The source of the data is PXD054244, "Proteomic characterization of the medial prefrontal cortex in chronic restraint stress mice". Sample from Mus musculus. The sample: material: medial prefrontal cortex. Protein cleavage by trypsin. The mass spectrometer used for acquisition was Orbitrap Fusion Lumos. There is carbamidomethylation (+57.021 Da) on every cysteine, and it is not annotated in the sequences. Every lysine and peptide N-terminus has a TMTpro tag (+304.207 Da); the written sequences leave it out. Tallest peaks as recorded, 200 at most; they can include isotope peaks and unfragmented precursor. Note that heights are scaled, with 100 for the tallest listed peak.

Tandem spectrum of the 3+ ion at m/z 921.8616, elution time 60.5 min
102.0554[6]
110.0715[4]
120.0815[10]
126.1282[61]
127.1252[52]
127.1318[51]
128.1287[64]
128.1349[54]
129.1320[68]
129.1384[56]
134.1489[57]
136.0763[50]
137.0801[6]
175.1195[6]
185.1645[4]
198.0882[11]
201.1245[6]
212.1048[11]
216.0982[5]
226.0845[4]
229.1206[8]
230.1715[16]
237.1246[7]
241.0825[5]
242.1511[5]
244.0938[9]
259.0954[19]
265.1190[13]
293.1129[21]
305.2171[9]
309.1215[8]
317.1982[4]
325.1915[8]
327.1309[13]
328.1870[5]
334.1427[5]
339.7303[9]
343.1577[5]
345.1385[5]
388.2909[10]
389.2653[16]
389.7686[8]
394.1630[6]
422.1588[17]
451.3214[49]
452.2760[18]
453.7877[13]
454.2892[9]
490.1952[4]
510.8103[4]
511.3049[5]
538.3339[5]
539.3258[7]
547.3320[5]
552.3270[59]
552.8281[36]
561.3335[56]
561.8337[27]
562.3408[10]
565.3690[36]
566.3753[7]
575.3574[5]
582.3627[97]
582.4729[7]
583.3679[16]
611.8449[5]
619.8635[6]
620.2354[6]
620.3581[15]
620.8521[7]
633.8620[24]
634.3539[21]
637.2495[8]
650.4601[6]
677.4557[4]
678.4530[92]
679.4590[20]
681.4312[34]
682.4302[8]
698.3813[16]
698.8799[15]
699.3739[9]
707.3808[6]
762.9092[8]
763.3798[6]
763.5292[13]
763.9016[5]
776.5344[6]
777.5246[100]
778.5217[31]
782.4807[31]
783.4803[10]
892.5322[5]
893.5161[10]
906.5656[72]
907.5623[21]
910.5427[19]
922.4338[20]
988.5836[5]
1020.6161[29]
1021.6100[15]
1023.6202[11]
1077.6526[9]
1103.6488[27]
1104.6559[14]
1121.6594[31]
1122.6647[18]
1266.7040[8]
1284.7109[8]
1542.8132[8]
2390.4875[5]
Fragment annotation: 451.3214 (y_1 +K) | 582.3627 (y_2 +M) | 681.4312 (y_3 +V) | 782.4807 (y_4 +T) | 910.5427 (y_5 +Q) | 1023.6202 (y_6 +L) | 565.3690 (b_2 +FI) | 678.4530 (b_3 +L) | 777.5246 (b_4 +V) | 906.5656 (b_5 +E) | 1020.6161 (b_6 +N) | 1121.6594 (b_7 +T) | 1284.7109 (b_8 +Y) | 1542.8132 (b_10 +EE) | 892.5322 (y_5-18) | 893.5161 (y_5-17) | 1103.6488 (b_7-18) | 1266.7040 (b_8-18) | 650.4601 (a_3) | 198.0882 (int(NT-18)) | 201.1245 (int(TV)) | 216.0982 (int(NT)) | 226.0845 (int(EN-18)) | 229.1206 (int(VE)) | 237.1246 (int(TY-28)) | 241.0825 (int(EE-18)) | 242.1511 (int(LQ)) | 244.0938 (int(EN)) | 259.0954 (int(EE)) | 265.1190 (int(TY)) | 293.1129 (int(YE)) | 328.1870 (int(EVV)) | 394.1630 (int(TYE)) | 422.1588 (int(YEE)) | 102.0554 (Imm-E) | 120.0815 (Imm-F) | 136.0763 (Imm-Y) | 305.2171 (cleaved tag) | 126.1282 (reporter ion) | 127.1252 (reporter ion) | 127.1318 (reporter ion) | 128.1287 (reporter ion) | 128.1349 (reporter ion) | 129.1320 (reporter ion) | 129.1384 (reporter ion) | 134.1489 (reporter ion) | 137.0801 (Imm-Y isotope) | 566.3753 (b_2 isotope) | 583.3679 (y_2 isotope) | 679.4590 (b_3 isotope) | 682.4302 (y_3 isotope) | 778.5217 (b_4 isotope) | 783.4803 (y_4 isotope) | 907.5623 (b_5 isotope) | 1104.6559 (b_7-18 isotope) | 1122.6647 (b_7 isotope)
Call: FILVENTYEEVVLQTVMK (0.99)
Molecular formula: C115[13C]14H209N23[15N]4O36S; Calculated monoisotopic mass: 2762.5425 Da; Precursor error: +7.4 ppm; Intensity explained: 70%; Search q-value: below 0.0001; Source protein: Protein Niban 2 (Niban2, Q8R1F1); Order not shown by the fragments: F1-I2